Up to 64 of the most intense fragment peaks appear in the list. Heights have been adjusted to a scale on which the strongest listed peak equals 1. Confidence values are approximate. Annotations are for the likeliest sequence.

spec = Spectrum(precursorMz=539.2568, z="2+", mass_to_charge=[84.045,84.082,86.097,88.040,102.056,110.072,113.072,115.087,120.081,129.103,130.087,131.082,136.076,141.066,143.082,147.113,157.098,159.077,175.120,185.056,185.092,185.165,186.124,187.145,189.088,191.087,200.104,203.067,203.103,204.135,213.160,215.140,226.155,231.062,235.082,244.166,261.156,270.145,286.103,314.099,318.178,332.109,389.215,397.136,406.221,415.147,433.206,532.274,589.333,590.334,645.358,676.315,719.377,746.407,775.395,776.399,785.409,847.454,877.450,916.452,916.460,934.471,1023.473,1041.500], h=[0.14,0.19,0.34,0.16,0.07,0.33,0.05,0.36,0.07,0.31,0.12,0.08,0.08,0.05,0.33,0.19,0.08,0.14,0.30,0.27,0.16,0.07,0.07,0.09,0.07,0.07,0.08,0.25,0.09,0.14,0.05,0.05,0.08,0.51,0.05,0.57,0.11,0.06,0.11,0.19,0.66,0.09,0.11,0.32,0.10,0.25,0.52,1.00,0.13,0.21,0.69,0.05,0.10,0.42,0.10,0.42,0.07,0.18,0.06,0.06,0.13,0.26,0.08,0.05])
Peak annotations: 84.082 [imm K-17], 86.097 [imm L/I], 88.040 [a1], 129.103 [y1-18], 130.087 [y1-17], 147.113 [y1], 185.092 [TT-18 internal], 185.165 [IV-28 internal], 186.124 [y2-18], 187.145 [TI-28 internal], 203.067 [a2], 203.103 [TT internal], 204.135 [y2], 213.160 [IV internal], 215.140 [TI internal], 231.062 [b2], 261.156 [y3], 314.099 [b3-18], 318.178 [y4], 332.109 [b3], 415.147 [b4-18], 433.206 [y5], 532.274 [y6], 645.358 [y7], 746.407 [y8], 847.454 [y9]
Likeliest peptide: DDTTIVDGGGK - high
PTMs: none; Monoisotopic mass: 1076.4986 Da; Intensity explained: 55%; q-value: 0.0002; Observed mass: 1076.499 Da; Order not fixed by the main ion series: none

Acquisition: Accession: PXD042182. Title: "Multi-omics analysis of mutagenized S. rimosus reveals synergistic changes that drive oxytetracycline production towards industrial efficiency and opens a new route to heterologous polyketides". Sample source (organism): Streptomyces rimosus subsp. rimosus. The sample: material: cells. Proteolysis: trypsin. The spectra were recorded on Q Exactive HF. Peaks come from MaxQuant's processed lists, in which most multiply charged fragments are given as 1+.